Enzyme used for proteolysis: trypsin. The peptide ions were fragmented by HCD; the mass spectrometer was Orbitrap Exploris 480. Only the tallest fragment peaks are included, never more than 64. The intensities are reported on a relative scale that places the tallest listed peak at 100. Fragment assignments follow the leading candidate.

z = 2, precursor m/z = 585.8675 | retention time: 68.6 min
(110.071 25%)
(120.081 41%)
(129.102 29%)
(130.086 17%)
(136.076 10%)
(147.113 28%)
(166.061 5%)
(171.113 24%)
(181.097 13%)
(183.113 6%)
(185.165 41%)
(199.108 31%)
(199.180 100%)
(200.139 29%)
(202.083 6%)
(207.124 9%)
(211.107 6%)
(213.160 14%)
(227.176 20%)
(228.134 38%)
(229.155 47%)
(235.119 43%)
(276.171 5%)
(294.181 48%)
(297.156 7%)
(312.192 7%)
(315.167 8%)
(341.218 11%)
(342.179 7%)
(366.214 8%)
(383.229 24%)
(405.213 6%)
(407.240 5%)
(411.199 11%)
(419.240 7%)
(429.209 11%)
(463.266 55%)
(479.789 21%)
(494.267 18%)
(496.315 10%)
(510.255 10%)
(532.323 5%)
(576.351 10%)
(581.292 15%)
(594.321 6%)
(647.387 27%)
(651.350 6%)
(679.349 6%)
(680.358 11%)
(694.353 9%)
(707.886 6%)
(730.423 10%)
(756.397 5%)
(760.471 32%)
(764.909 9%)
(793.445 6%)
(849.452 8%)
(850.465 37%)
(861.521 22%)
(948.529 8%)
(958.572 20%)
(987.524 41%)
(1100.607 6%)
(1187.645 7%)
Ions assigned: y2 +PL (229.16) | y3 +H (366.21) | y4 +P (463.27) | y5 +I (576.35) | y6 +A (647.39) | y7 +I (760.47) | y8 +T (861.52) | y9 +P (958.57) | y9++ (479.79) | b2 +IV (213.16) | a2 (185.17) | internal-PTI-H2O (294.18) | internal-PTI (312.19) | internal-PTIA (383.23) | internal-AIPH (419.24) | internal-PTIAI (496.32) | Imm-H (110.07)
Suggested sequence: IVPTIAIPHPL (prob. 99%)
Modifications: none; Formula: C57H95N13O13; Calculated mass: 1169.7172 Da; Matched intensity: 36%; Cleavages seen: 8 of 10; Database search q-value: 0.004; Cleavage: one end was not made by the enzyme; Stretches of unproven order: I1-V2, P10-L11